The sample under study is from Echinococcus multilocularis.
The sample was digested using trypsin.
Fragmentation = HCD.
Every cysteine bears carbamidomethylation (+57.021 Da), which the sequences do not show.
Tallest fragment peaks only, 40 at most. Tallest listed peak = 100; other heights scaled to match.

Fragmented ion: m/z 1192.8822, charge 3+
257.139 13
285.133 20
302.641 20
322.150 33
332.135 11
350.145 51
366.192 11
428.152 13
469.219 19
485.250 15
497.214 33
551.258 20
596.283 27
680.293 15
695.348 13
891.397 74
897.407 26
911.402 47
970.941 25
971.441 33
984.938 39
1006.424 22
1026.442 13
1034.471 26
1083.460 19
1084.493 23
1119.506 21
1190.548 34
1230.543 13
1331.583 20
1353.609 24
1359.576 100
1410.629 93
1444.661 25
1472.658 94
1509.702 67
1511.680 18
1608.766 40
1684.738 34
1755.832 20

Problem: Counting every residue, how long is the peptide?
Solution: The peptide has 30 residues.

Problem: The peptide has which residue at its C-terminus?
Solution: Arginine, written R.

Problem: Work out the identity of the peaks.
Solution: y3 (485.250) | y6 (891.397) | y7 (1006.424) | y8 (1119.506) | y9 (1190.548) | y10 (1353.609) | y11 (1410.629) | y12 (1509.702) | y13 (1608.766) | y14 (1755.832) | b5 (551.258) | b9 (1026.442) | b10 (1083.460) | b11 (1230.543) | b12 (1359.576) | b12^2 (680.293) | b13 (1472.658) | b15 (1684.738) | b16^2 (911.402) | b17^2 (984.938) | b18^2 (1034.471) | y4-18 (596.283) | a12 (1331.583) | a13 (1444.661) | int HF-28 (257.139) | int HF (285.133) | int PDH (350.145) | int PDHF (497.214) | int PDHFVV (695.348)

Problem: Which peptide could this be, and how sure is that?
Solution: SSGYRPCFAGFEIPDHFVVGYALDYNEYFR - 99%

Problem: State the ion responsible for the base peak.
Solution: Assignment for m/z 1359.576: b12, i.e. the first 12 residues (SSGYRPCFAGFE), charge 1+.